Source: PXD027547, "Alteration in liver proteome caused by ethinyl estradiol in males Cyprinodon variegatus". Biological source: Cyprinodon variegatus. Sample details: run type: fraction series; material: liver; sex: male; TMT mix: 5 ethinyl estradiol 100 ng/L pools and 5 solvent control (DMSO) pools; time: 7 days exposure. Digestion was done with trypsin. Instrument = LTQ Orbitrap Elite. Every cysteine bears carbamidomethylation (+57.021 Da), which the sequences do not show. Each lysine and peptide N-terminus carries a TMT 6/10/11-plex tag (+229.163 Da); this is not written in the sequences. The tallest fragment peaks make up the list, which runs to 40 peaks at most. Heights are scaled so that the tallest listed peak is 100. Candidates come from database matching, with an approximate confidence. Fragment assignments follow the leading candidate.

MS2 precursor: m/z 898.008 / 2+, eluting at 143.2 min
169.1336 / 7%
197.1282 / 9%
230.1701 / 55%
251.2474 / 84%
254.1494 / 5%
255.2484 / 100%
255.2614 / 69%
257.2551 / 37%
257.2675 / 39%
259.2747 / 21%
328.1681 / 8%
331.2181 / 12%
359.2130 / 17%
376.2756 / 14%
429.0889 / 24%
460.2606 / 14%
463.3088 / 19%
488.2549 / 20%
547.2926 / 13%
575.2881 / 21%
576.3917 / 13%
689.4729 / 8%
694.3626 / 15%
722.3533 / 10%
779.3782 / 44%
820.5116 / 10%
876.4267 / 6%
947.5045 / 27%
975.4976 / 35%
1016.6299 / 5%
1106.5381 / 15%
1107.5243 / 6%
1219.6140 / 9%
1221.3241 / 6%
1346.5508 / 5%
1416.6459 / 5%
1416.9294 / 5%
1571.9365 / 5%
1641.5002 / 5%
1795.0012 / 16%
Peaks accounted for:
- 376.2756: y1
- 463.3088: y2
- 576.3917: y3
- 689.4729: y4
- 820.5116: y5
- 1016.6299: y7
- 359.2130: b1
- 488.2549: b2
- 575.2881: b3
- 722.3533: b4
- 779.3782: b5
- 876.4267: b6
- 975.4976: b7
- 1106.5381: b8
- 1219.6140: b9
- 331.2181: a1
- 460.2606: a2
- 547.2926: a3
- 694.3626: a4
- 947.5045: a7
- 1795.0012: precursor
- 254.1494: internal GPV
- 328.1681: internal PVM
- 230.1701: intact tag
Peptide candidates:
1. EESFGPVMIISK, 99%
Modifications: only the fixed ones
Formula: C76[13C]8H137N15[15N]2O23S
From protein: Cytosolic 10-formyltetrahydrofolate dehydrogenase-like (A0A3Q2CQS0)
Stretches of unproven order: none